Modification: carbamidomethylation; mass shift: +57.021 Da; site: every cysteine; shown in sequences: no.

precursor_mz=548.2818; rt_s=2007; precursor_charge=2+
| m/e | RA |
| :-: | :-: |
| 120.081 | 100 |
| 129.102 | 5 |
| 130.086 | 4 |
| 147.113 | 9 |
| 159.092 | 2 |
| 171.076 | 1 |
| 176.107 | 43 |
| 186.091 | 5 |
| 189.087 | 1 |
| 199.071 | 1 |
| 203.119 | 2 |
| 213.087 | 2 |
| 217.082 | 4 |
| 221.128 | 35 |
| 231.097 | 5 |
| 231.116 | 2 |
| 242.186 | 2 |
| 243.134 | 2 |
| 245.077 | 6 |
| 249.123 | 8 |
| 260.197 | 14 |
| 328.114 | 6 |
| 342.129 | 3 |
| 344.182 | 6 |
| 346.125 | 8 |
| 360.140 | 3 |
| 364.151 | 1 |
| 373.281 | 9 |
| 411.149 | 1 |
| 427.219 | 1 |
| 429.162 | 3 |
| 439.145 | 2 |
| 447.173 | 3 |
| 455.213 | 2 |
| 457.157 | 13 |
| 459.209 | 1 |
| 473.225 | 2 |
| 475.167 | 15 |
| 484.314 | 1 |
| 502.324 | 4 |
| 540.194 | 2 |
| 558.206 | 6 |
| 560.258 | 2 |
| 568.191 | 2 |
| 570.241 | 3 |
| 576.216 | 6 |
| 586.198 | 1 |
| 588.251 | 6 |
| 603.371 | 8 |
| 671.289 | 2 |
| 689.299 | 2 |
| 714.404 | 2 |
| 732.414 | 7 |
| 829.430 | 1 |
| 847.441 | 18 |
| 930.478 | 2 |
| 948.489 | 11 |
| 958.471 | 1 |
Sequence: FTDETEILK
Conf.: near certain
Modified residues: none
Elemental formula: C49H78N10O18
Calculated mass: 1094.5496 Da
Precursor mass error: -0.5 ppm
Precursor neutral mass: 1094.549 Da
Marked peaks: immonium F at 120.08, a2 at 221.13, y7 at 847.44, int(DETE) at 475.17, y2 at 260.20, y8 at 948.49, y3 at 373.28, y1 at 147.11, int(TDE) at 346.13, y5 at 603.37, b2 at 249.12, y6 at 732.41, int(TEI) at 344.18, int(TDE-18) at 328.11, int(DE) at 245.08, int(ET) at 231.10, y1-18 at 129.10, int(TD) at 217.08, y4 at 502.32, y1-17 at 130.09, int(TDET) at 447.17, int(ETE) at 360.14, int(ETE-18) at 342.13, int(ET-18) at 213.09, y6-18 at 714.40, y2-18 at 242.19, int(ETEI) at 473.23, b2-18 at 231.12, int(EI) at 243.13, y8-18 at 930.48, int(TD-28) at 189.09, b3 at 364.15, int(TD-18) at 199.07, y7-18 at 829.43, y4-18 at 484.31

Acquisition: The sample: run type: standard. The peptide ions were fragmented by HCD. Source: synthetic peptides.